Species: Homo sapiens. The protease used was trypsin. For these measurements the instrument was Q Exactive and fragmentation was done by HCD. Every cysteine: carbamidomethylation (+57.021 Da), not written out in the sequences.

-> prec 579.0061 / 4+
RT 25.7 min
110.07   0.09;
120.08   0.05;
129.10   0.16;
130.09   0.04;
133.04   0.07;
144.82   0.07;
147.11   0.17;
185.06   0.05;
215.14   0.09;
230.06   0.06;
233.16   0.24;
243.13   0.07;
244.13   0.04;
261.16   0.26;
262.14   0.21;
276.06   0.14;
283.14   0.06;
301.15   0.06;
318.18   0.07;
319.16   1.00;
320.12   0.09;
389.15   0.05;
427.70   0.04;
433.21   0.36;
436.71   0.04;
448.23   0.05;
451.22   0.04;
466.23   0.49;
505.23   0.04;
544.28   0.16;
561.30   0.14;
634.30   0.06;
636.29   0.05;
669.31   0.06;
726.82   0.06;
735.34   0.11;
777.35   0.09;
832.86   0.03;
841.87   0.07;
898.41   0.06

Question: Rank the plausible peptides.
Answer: CDLELETN(deam)GRDHHTADLCR
ID confidence: very strong

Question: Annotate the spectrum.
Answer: 110.07: immonium H | 133.04: a1 | 276.06: b2 | 389.15: b3 | 427.70: y7-H2O++ | 436.71: y7++ | 448.23: y3 | 505.23: y8++ | 634.30: y5 | 669.31: y11++ | 726.82: y12++ | 735.34: y6 | 777.35: y13++ | 832.86: y14-H2O++ | 841.87: y14++ | 898.41: y15++